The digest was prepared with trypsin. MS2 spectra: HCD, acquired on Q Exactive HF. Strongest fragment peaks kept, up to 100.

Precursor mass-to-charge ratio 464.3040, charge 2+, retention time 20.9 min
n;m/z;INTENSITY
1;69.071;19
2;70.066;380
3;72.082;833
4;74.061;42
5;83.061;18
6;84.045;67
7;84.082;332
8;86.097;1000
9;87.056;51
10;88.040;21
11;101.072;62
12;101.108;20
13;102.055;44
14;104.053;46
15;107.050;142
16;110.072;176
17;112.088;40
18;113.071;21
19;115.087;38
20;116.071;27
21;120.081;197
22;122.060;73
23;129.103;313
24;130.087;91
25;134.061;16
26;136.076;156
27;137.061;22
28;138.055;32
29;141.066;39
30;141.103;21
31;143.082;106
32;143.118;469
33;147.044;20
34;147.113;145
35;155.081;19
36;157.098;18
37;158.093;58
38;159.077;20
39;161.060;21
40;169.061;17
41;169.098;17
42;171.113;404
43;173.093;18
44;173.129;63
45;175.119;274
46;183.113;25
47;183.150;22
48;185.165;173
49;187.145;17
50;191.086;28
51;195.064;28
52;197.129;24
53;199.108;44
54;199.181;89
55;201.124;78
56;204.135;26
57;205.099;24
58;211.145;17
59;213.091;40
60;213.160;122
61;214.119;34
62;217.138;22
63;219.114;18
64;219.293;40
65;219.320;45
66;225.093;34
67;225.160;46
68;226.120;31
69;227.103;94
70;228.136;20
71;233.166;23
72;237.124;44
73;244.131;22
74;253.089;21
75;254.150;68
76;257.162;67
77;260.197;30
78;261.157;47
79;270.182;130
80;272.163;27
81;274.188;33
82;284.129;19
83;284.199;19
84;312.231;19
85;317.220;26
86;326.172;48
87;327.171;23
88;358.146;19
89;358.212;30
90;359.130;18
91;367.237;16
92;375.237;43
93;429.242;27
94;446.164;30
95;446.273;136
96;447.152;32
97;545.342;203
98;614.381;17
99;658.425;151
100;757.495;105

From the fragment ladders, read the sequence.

The precursor's neutral mass is 926.593 Da, given m/z 464.3040 and charge 2+.

y fragments, read from the C-terminus, starting with one water and one proton (19.018):
y1 175.119: +156.101 = R
y2 274.188: +99.069 = V
y3 375.237: +101.049 = T
y4 446.273: +71.036 = A
y5 545.342: +99.069 = V
y6 658.425: +113.083 = L/I
y7 757.495: +99.070 = V
MH+ - last y ion: 170.11 = a mass that would fit A + V, or G + L/I

b ladder, read from the N-terminal end, beginning with a proton (1.007):
b2 171.113: +170.106 = a mass that would fit A + V, or G + L/I
b3 270.182: +99.069 = V

Together the steps give [170.106]VLVATVR, with each open stretch written as its mass. I and L are not distinguished.

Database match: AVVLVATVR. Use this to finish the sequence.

170.106 = AV (calculated 170.106)
Whole peptide: calculated 926.591 Da, measured 926.593.

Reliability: very strong
Peak assignments:
  72.08 imm. V
  74.06 imm. T
  86.10 imm. L/I
  112.09 imm. R-NH3
  143.12 a2
  155.08 int AT-H2O
  158.09 y1-NH3
  171.11 b2
  173.09 int AT
  173.13 int TV-CO
  175.12 y1
  183.11 int TV-H2O
  185.17 int VL-CO
  201.12 int TV
  213.16 int VL
  254.15 int VAT-H2O
  257.16 y2-NH3
  270.18 b3
  272.16 int VAT
  274.19 y2
  284.20 int LVA
  312.23 int VVL
  358.21 y3-NH3
  375.24 y3
  429.24 y4-NH3
  446.27 y4
  545.34 y5
  658.43 y6
  757.50 y7